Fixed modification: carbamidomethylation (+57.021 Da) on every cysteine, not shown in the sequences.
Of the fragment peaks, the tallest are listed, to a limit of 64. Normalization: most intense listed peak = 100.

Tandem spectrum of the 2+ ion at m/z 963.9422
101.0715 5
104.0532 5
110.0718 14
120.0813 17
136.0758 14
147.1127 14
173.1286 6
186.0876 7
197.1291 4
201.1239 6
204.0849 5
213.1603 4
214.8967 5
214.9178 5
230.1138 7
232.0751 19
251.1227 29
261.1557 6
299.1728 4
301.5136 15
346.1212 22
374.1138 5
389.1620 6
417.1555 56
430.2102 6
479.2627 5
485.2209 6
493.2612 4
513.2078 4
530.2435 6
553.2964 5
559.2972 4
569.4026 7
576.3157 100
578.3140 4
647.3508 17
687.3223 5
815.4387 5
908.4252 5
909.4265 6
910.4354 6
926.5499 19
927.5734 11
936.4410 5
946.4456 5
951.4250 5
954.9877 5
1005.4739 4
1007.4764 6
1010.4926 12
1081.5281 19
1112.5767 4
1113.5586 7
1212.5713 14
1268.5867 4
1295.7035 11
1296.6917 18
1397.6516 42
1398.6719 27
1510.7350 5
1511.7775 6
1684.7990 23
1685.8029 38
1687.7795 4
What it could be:
  ACNAIGQMATDFAPGFQK 99%
Mods: only the fixed ones
Molecular formula: C83H127N23O26S2
Monoisotopic mass: 1925.8764 Da
Precursor mass error: -3.4 ppm
Share of listed intensity explained: 50%
From protein: Importin-5 (IPO5, A0A8V0XP15)
Protein's organism: Gallus gallus
Precursor neutral mass: 1925.870 Da
Termini: one end was not made by the enzyme
Fragment annotation: 101.0715 [immonium Q], 104.0532 [immonium M], 120.0813 [immonium F], 147.1127 [y1], 186.0876 [internal NA], 232.0751 [b2], 299.1728 [internal NAI], 346.1212 [b3], 389.1620 [a4], 417.1555 [b4], 430.2102 [internal IGQM], 479.2627 [y4], 513.2078 [b5-NH3], 530.2435 [b5], 576.3157 [y5], 647.3508 [y6], 1010.4926 [y9], 1081.5281 [y10], 1212.5713 [y11], 1397.6516 [y13], 1510.7350 [y14]

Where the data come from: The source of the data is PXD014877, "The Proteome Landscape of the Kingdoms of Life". The sample: organism: Gallus gallus; fraction: high-pH fraction 7. The sample was digested using trypsin. Run on Q Exactive, fragmented with HCD.